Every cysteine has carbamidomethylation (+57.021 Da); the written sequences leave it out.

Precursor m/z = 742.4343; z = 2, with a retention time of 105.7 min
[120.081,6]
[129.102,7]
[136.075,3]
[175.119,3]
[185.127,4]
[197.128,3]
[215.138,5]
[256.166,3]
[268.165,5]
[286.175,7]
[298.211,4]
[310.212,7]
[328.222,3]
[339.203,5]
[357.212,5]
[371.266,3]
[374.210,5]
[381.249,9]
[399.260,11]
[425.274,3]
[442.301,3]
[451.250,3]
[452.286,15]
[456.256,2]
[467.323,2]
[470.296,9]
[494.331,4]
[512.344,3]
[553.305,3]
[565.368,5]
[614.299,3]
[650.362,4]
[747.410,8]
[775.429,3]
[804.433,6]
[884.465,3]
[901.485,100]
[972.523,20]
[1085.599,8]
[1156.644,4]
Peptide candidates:
1. LTLALAPGPPPPPSR | 99%
Modifications: none | Elemental formula: C69H114N18O18 | Cleavages seen: 11 of 14 | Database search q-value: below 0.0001 | Protein match: Proline rich 36 (PRR36, F7AVI8) | Species: Macaca mulatta | Neutral mass: 1482.854 Da | Order not fixed by the main ion series: L1-T2, P12-S14
Marked peaks: 175.119 = y1; 185.127 = int LA; 197.128 = b2-H2O; 215.138 = b2; 256.166 = int ALA; 268.165 = int TLA-H2O; 286.175 = int TLA; 298.211 = int LAL; 310.212 = b3-H2O; 328.222 = b3; 339.203 = int LAPG; 371.266 = a4; 374.210 = y7²⁺; 381.249 = b4-H2O; 399.260 = b4; 451.250 = y9²⁺; 456.256 = y4; 494.331 = b5-H2O; 512.344 = b5; 553.305 = y5; 565.368 = b6-H2O; 650.362 = y6; 747.410 = y7; 804.433 = y8; 884.465 = y9-NH3; 901.485 = y9; 972.523 = y10; 1085.599 = y11; 1156.644 = y12

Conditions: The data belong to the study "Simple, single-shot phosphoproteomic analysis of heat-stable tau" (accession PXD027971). Species listed for the study: Macaca mulatta and Rattus norvegicus. Recorded for this sample: material: dorsolateral prefrontal cortex; time: 15.5 years of age; age group: young; extract: heat-stable fraction, total lysate (unenriched). The sample was digested using trypsin. Instrument: Q Exactive.